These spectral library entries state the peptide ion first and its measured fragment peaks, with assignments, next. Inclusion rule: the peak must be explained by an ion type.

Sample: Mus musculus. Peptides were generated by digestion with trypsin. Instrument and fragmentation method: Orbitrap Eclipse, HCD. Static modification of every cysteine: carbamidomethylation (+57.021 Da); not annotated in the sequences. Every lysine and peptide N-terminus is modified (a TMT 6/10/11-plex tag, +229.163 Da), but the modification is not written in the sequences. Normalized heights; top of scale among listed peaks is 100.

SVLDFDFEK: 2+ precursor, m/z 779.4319
120.081 = 17 "F immonium", 230.170 = 100 "tag ion", 289.207 = 15 "a(1)", 317.202 = 46 "b(1)", 376.275 = 43 "y(1)", 388.275 = 18 "a(2)"
398.260 = 6 "b(2)-H2O", 416.270 = 36 "b(2)", 505.318 = 13 "y(2)", 529.354 = 17 "b(3)", 644.381 = 55 "b(4)", 652.386 = 37 "y(3)"
767.413 = 10 "y(4)", 791.449 = 6 "b(5)", 906.476 = 40 "b(6)", 914.481 = 23 "y(5)", 1029.507 = 13 "y(6)", 1053.543 = 7 "b(7)"
1142.592 = 11 "y(7)", 1182.585 = 9 "b(8)", 1241.658 = 6 "y(8)"
Certainty: firm

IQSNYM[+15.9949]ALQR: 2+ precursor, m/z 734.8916
136.076 = 11 "Y immonium", 158.092 = 4 "y(1)-NH3", 175.119 = 21 "y(1)", 230.170 = 100 "tag ion", 286.151 = 4 "y(2)-NH3", 315.259 = 14 "a(1)"
343.254 = 16 "b(1)", 471.313 = 10 "b(2)", 487.299 = 5 "y(4)", 558.345 = 4 "b(3)", 644.393 = 6 "a(4)", 672.388 = 18 "b(4)"
702.894 = 15 "prec-CH4SO^2", 807.457 = 17 "a(5)", 835.451 = 10 "b(5)", 918.488 = 7 "b(6)-CH4SO", 934.474 = 4 "y(8)-CH4SO", 989.525 = 6 "b(7)-CH4SO"
1062.533 = 7 "y(9)-CH4SO"
Certainty: firm